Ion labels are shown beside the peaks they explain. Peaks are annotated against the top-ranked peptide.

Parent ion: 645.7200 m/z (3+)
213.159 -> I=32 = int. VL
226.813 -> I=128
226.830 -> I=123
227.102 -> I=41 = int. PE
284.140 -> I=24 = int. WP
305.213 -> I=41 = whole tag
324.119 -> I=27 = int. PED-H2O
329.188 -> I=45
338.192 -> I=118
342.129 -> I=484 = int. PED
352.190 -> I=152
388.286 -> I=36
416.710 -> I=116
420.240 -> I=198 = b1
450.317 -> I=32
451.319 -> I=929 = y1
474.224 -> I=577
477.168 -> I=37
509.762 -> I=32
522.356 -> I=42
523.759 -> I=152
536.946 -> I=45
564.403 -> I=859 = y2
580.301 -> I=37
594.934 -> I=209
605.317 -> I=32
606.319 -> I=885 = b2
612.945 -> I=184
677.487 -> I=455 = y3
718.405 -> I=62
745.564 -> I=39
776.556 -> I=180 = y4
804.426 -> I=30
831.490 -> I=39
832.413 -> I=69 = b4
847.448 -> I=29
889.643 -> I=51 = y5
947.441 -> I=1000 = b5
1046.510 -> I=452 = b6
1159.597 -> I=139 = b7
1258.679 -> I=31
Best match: [TMTpro]-DWPEDVLVLIK[TMTpro]
Confidence: almost certain
Calculated mass: 1934.1374 Da; Precursor mass error: +0.4 ppm; Intensity explained: 72%; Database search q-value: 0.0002; Protein: Pseudouridine synthase (rluD, Q6MGX8); Location: 304-314; Organism: Bdellovibrio bacteriovorus; Observed mass: 1934.138 Da; Order not shown by the fragments: P3-E4

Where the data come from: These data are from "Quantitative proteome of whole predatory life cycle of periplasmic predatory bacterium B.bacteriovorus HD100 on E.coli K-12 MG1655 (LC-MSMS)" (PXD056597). The biological material was derived from Bdellovibrio bacteriovorus HD100. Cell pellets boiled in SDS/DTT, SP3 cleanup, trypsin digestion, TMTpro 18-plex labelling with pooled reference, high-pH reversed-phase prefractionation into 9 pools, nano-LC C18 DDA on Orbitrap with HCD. Recorded for this sample: strain: HD100 and K-12 MG1655; material: cell pellet; genotype: wild type; medium: Ca/HEPES buffer. Digestion of the proteins employed trypsin. Spectra were acquired on Orbitrap Fusion Lumos.